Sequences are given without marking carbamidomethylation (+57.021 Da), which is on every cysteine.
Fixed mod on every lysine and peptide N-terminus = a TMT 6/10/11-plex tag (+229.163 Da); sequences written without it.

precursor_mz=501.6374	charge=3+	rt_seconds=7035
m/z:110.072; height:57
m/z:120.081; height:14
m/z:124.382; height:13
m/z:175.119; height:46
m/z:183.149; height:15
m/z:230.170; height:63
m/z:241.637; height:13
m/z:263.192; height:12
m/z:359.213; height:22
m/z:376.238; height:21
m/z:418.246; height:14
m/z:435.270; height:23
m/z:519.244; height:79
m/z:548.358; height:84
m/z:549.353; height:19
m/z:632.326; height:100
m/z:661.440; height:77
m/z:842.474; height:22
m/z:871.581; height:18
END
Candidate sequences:
1) ECLPLIIFLR	0.99
Monoisotopic mass: 1501.8893 Da
Error: +0.7 ppm
Share of listed intensity explained: 79%
Backbone bonds with an ion: 7 of 9
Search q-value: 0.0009
Source protein: Small ribosomal subunit protein eS4 (Rps4x, P62702)
Observed mass: 1501.890 Da
Matched peaks: 175.119 [y1+]; 435.270 [y3+]; 548.358 [y4+]; 661.440 [y5+]; 871.581 [y7+]; 359.213 [b1+]; 519.244 [b2+]; 632.326 [b3+]; 842.474 [b5+]; 418.246 [y3-NH3+]; 120.081 [immonium F]; 230.170 [whole tag]

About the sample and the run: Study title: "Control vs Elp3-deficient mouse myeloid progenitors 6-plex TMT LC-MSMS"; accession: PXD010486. The biological source of the sample is Mus musculus. The sample: material: bone marrow myeloid progenitor cells (Lineage- Sca1- Kit+); genotypes mixed: control (Elp3 floxed) and Elp3-deficient (Elp3 floxed vav-iCre), 3 each. The proteins had been digested by trypsin. Analysis was carried out on Q Exactive.